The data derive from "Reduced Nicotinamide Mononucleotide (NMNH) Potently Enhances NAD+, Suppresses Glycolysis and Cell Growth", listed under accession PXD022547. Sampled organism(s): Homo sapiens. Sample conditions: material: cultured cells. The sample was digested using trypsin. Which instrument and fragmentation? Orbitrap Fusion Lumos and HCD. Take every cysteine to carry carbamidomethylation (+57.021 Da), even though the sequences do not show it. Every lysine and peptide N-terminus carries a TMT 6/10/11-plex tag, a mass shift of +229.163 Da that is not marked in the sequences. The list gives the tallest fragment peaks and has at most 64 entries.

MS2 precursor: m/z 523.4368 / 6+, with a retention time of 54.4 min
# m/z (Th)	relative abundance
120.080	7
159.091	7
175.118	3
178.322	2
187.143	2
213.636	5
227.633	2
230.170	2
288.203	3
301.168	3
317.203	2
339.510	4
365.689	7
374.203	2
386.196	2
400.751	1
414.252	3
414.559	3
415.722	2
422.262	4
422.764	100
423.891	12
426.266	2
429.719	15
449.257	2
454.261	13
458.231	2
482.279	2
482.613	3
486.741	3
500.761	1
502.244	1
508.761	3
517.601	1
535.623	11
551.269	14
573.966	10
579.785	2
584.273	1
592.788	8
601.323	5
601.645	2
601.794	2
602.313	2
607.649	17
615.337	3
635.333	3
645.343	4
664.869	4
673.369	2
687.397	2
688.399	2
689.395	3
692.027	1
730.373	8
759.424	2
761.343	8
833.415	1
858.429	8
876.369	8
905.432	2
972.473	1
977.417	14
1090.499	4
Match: SHFEQWGTLTDCVVMRDPNTKR [0.99]
Mods: only the fixed ones
Chemical formula: C130[13C]8H217N37[15N]2O40S2
Mass error: -0.8 ppm
Share of listed intensity explained: 70%
Bonds covered: 14 of 21
Assignments: 120.080 [imm. F], 159.091 [imm. W], 175.118 [y1], 227.633 [b2++], 230.170 [intact tag], 301.168 [b3++], 317.203 [b1], 365.689 [b4++], 414.252 [y5-NH3++], 422.764 [y5++], 426.266 [a2], 429.719 [b5++], 449.257 [y9+++], 454.261 [b2], 482.279 [y10+++], 482.613 [y10+++ 13C], 502.244 [internal VMRD], 535.623 [y11+++], 551.269 [b7++], 573.966 [y12+++], 592.788 [b8-H2O++], 601.323 [b3], 601.794 [b8++], 607.649 [y13+++], 615.337 [y8-NH3++], 645.343 [y14+++], 664.869 [y9-NH3++], 730.373 [b4], 858.429 [b5]